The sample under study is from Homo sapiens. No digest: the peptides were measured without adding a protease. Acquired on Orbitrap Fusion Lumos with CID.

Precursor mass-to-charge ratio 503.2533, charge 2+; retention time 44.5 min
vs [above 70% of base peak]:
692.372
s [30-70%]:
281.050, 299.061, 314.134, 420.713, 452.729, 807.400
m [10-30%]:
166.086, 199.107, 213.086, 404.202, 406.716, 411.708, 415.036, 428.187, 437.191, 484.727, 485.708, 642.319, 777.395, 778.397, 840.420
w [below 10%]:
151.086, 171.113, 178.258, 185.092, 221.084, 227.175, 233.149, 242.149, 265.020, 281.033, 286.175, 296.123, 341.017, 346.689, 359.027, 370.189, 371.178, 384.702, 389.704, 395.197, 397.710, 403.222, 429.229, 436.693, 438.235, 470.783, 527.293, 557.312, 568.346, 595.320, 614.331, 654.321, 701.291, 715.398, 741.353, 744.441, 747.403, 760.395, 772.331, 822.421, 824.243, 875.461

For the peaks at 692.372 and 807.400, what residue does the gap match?
Observed difference: 115.028. Matching residue: aspartate (D). Residue mass: 115.027.

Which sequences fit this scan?
  TPDPSRSVF | very high, 99%

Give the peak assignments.
y1 166.086
y5 595.320
y6 692.372
y6++ 346.689
y7 807.400
y7++ 404.202
y8++ 452.729
b2 199.107
b3 314.134
b6 654.321
b7 741.353
b7++ 371.178
b8 840.420
b8++ 420.713
y7-H2O++ 395.197
b3-H2O 296.123
b8-H2O++ 411.708
a2 171.113
int. PS 185.092
int. PD 213.086
int. PSRSV 527.293

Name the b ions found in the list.
b2, b3, b6, b7 and b8.

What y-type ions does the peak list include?
y1, y5, y6, y7 and y8.